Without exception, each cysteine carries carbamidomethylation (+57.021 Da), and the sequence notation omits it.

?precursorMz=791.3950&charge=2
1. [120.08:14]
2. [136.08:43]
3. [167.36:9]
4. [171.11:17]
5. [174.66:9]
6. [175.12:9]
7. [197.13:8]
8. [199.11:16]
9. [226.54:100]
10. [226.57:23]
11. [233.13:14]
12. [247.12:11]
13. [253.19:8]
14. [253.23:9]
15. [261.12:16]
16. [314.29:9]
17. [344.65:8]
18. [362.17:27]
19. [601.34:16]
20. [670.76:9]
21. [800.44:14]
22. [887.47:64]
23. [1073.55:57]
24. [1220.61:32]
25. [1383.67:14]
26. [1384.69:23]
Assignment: TPYFWSAQGQQLR 99%
Calculated monoisotopic mass: 1580.7736 Da
Precursor mass error: +1.2 ppm
Protein match: Rieske domain-containing protein (FOMPIDRAFT_1110795, S8ES04)
Measured neutral mass: 1580.775 Da
Residues whose order the peaks leave open: T1-P2, A7-Q8, G9-L12
Fragment assignments: 887.47 -> y8+; 1073.55 -> y9+; 136.08 -> Y immonium; 1220.61 -> y10+; 362.17 -> b3+; 171.11 -> a2+; 199.11 -> b2+; 261.12 -> int(PY); 601.34 -> y5+; 120.08 -> F immonium; 1383.67 -> y11+; 800.44 -> y7+; 233.13 -> int(PY-CO); 175.12 -> y1+

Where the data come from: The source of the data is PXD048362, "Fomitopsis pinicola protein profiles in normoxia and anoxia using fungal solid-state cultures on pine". Sample source (organism): Fomitopsis pinicola. Proteins were subjected to digestion with trypsin. Acquisition was done on Orbitrap Exploris 480.